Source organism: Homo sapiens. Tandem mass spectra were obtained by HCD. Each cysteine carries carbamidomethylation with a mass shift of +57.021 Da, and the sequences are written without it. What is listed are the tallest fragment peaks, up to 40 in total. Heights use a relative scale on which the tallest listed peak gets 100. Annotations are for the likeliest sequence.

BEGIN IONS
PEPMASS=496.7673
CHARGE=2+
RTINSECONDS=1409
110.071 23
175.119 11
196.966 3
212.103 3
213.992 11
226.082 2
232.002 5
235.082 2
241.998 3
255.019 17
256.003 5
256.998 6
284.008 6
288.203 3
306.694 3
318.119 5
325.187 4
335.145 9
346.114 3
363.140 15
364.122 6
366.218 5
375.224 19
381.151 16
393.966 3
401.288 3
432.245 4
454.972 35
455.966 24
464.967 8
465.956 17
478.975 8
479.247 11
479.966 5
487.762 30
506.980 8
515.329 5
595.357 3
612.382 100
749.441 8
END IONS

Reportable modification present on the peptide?
None.

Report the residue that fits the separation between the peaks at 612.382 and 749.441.
The match is histidine (H): gap 137.059, residue mass 137.059.

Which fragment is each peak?
175.119 (y1 +R), 288.203 (y2 +I), 401.288 (y3 +L), 515.329 (y4 +N), 612.382 (y5 +P), 306.694 (y5^2), 749.441 (y6 +H), 375.224 (y6^2), 432.245 (y7^2 +N), 381.151 (b3 +ENH), 595.357 (y5-NH3), 226.082 (b2-H2O), 363.140 (b3-H2O), 364.122 (b3-NH3), 487.762 (p-H2O^2), 212.103 (internal PN), 325.187 (internal PNL), 110.071 (imm(H))

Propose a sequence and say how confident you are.
ENHPNLIR (confidence 0.99)

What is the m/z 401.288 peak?
The peak at m/z 401.288 is the ion y3, which here means the last 3 residues (LIR), charge 1+.